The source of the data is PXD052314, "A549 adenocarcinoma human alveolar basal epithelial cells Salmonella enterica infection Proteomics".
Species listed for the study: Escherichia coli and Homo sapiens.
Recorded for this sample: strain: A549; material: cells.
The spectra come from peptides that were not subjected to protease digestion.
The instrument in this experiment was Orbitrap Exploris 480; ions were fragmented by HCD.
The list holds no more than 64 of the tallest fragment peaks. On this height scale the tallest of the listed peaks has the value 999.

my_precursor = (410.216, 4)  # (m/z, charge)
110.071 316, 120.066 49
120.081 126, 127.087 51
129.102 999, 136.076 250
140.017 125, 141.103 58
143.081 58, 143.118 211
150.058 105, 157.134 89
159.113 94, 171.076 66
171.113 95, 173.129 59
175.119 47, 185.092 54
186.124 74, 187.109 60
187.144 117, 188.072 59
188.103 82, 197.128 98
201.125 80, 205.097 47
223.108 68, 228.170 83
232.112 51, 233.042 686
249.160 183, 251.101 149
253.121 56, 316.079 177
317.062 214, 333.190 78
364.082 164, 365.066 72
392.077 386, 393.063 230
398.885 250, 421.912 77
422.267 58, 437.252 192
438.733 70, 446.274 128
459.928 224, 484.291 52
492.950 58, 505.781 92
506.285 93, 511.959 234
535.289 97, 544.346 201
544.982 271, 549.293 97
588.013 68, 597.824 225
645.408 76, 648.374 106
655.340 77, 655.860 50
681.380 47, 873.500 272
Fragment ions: imm(H) 110.07 | y8+ 873.50 | y11+++ 398.89 | y11++ 597.82 | y8++ 437.25 | y4+ 446.27 | y10++ 549.29 | y9++ M+1 506.29 | y9++ 505.78 | a2+ 188.10 | y3+ 333.19 | y12++ 655.34 | y6+ 645.41
Match: NTIDPSHPMAKLSRA - near certain
Formula: C69H116N22O22S
Share of listed intensity explained: 22%
Organism: Homo sapiens
Measured neutral mass: 1636.835 Da
Order taken from the database: N1-I3, P8-M9, A10-K11, S13-A15